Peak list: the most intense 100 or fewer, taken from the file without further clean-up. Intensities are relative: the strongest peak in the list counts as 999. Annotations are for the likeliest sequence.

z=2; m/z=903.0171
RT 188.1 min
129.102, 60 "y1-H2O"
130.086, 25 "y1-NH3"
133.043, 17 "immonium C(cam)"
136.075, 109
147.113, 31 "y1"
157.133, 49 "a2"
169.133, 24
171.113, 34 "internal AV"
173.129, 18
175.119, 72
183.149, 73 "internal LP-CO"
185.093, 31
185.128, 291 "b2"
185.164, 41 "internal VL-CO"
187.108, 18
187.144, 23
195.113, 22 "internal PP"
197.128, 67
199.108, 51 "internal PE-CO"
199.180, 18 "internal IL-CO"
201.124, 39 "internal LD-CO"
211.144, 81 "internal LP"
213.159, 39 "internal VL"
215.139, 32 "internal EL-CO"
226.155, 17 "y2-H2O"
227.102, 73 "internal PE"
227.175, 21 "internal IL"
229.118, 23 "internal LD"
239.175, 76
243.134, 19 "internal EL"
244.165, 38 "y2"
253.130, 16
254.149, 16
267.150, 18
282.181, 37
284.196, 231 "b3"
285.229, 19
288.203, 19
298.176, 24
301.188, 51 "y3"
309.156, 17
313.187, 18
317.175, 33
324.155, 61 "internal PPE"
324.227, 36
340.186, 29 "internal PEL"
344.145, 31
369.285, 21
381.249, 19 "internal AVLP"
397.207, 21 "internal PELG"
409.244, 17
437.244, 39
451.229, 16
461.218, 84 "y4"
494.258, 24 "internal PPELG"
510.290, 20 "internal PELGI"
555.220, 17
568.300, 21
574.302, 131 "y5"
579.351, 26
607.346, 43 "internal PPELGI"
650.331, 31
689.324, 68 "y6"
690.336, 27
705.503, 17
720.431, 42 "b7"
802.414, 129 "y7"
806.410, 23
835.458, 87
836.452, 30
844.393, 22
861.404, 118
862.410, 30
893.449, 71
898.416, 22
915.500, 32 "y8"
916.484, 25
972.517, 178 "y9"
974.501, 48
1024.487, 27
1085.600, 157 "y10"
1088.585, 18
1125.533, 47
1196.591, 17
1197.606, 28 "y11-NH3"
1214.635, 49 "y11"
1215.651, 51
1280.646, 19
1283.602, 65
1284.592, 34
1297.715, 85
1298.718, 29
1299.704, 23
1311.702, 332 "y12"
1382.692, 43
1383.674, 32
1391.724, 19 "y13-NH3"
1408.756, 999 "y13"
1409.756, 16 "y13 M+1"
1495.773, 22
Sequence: LAVLPPELGILDLC(cam)GPK
Probability: 0.99
Calculated monoisotopic mass: 1804.0168 Da
Error: +1.6 ppm
Bonds covered: 15 of 16
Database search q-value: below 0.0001
From protein: Ras suppressor protein 1 (A0A5K4FEG8)
Residues: 196-212
Stretches of unproven order: L1-A2

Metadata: Source organism: Schistosoma mansoni. Conditions of this sample: material: male posterior third (back end); time: adult, 45 days after mouse infection; sex: male. enzyme=trypsin.